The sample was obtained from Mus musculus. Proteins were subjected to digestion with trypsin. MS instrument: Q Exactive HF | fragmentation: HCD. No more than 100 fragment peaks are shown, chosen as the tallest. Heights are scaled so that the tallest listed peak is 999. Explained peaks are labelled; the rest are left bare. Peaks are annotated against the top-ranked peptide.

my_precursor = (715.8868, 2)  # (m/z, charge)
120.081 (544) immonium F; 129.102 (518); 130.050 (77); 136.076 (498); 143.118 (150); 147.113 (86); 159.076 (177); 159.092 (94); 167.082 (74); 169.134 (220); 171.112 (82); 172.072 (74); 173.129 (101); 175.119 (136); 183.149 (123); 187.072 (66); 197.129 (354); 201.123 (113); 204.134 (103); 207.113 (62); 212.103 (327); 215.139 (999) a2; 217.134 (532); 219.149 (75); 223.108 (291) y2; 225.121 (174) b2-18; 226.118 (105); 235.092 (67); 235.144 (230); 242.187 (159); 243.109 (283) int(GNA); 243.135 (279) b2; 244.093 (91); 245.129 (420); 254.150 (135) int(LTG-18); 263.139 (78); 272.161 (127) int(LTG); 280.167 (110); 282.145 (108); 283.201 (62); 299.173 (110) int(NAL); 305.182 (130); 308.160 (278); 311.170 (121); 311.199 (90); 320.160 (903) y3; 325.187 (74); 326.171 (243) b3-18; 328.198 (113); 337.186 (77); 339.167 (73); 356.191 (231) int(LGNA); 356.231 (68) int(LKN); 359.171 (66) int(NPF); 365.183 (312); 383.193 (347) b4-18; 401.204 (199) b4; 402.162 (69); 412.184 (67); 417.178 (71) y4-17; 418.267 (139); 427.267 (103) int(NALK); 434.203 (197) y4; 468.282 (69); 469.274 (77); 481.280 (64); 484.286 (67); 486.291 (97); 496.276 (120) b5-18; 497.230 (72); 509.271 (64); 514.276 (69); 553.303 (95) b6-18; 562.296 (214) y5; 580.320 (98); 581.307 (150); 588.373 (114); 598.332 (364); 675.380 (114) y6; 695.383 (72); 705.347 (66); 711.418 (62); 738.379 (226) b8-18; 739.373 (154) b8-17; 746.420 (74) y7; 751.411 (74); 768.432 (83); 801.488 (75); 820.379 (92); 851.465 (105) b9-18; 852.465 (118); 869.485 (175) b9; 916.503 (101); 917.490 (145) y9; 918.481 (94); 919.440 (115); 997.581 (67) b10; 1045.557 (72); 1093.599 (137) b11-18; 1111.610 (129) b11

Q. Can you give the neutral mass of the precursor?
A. Subtract 1.00728 from the m/z and multiply the result by 2: 1429.759 Da.

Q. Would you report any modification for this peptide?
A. No.

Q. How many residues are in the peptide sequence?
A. 14 residues in total.

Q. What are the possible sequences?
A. ELTGLGNALKNPFG
Estimated confidence: 99%

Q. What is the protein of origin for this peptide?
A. Very long-chain specific acyl-CoA dehydrogenase, mitochondrial (Acadvl, P50544), residues 484 to 497.

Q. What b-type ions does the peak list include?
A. b2, b4, b9, b10 and b11.